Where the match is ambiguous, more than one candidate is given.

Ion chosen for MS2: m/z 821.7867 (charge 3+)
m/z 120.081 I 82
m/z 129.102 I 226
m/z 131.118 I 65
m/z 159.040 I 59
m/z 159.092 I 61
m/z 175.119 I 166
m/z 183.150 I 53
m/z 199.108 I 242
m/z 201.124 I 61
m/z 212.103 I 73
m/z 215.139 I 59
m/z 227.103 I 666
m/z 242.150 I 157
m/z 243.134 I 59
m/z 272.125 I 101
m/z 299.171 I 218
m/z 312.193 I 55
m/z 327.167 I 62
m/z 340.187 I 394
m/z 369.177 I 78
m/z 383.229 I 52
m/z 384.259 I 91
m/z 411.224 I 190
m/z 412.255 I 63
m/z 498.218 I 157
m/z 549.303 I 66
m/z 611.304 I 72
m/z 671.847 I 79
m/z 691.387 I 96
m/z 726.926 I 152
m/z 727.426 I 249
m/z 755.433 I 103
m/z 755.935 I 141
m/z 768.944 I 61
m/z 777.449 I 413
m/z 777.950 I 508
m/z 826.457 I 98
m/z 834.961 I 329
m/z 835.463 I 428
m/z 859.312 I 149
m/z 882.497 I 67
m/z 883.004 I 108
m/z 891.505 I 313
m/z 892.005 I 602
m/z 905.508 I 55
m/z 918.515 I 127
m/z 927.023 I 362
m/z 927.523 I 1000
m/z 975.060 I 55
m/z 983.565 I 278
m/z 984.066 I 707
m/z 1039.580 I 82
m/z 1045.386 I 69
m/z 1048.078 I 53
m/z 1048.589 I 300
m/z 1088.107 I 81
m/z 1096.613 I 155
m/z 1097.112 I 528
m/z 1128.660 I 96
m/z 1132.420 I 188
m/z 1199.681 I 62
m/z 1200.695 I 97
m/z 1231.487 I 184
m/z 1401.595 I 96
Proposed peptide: [+43.0058]-DLPELALDTPRAPQLVGQFIAR
Estimated confidence: near certain, 98%
Calculated mass: 2462.3282 Da; Mass error: +4.1 ppm; Backbone bonds with an ion: 13 of 21; From protein: Programmed cell death protein 4 (PDCD4, Q53EL6); Protein's organism: Homo sapiens; Observed mass: 2462.338 Da
Fragment annotation:
ion	m/z
y1	175.119
y6	691.387
y10	1128.660
y11	1199.681
y13++	726.926
y14++	777.449
y15++	834.961
y16++	891.505
y17++	927.023
y18++	983.565
y19++	1048.078
y20++	1096.613
b1	159.040
b2	272.125
b3	369.177
b4	498.218
b5	611.304
y15-NH3++	826.457
y16-H2O++	882.497
y17-NH3++	918.515
y18-NH3++	975.060
y19-NH3++	1039.580
y20-NH3++	1088.107
internal LPE	340.187
internal PELA	411.224
imm(F)	120.081
y13++ iso1	727.426
y14++ iso1	777.950
y15++ iso1	835.463
y16-H2O++ iso1	883.004
y16++ iso1	892.005

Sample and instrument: Taxon: Homo sapiens. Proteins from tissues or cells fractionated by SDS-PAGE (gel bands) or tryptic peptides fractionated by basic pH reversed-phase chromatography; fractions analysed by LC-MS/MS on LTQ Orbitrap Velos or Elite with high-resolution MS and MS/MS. Sample details: clinical group: histologically normal; time: fetal; material: testis; extract: basic reversed-phase peptide fractionation; method: basic reversed-phase fractionation, LTQ Orbitrap Elite; fraction: 19. Protease for the digest: trypsin. Ion dissociation was performed by HCD.